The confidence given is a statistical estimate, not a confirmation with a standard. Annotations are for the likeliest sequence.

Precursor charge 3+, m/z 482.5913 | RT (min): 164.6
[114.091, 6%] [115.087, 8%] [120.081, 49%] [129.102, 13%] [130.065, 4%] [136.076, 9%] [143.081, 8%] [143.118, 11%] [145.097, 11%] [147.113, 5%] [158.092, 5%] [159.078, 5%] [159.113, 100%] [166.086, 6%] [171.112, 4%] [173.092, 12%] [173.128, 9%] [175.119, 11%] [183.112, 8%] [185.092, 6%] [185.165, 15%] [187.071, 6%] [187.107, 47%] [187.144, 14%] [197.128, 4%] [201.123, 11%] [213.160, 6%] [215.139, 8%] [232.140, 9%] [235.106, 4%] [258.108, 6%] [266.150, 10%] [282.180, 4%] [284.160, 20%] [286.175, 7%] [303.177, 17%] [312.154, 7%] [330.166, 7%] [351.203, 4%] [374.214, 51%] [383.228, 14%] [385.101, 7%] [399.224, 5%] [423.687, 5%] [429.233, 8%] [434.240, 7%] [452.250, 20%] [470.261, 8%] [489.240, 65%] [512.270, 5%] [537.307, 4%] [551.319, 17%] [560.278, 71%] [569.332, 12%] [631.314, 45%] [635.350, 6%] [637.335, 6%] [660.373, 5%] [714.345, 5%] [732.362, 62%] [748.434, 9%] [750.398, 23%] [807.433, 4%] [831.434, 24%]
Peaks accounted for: int(AA-CO) (115.087) | int(AA) (143.081) | int(TA-CO) (145.097) | y1-NH3 (158.092) | a2 (159.113) | int(TA) (173.092) | int(VT-CO) (173.128) | y1 (175.119) | int(VT-H2O) (183.112) | int(AD) (187.071) | b2 (187.107) | int(VT) (201.123) | y2 (232.140) | int(AAD) (258.108) | b3 (286.175) | y3 (303.177) | int(VTT[+27.9949]-H2O) (312.154) | int(VTT[+27.9949]) (330.166) | y4 (374.214) | int(VVTT[+27.9949]) (429.233) | y5 (489.240) | y6 (560.278) | y7 (631.314) | y8-H2O (714.345) | y8 (732.362) | y9 (831.434)
ID: SVVTT[+27.9949]VVTAADAAGR
Reliability: 40%
Alternatives: SVVT[+27.9949]TVVTAADAAGR (prob. 40%); something else (prob. 20%)
Precursor neutral mass: 1444.752 Da

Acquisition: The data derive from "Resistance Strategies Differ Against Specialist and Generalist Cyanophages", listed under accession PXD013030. Sample details: organism: Synechococcus; treatment: cyanophage infection. Protease for the digest: trypsin. Acquisition details: instrument Q Exactive, fragmentation HCD.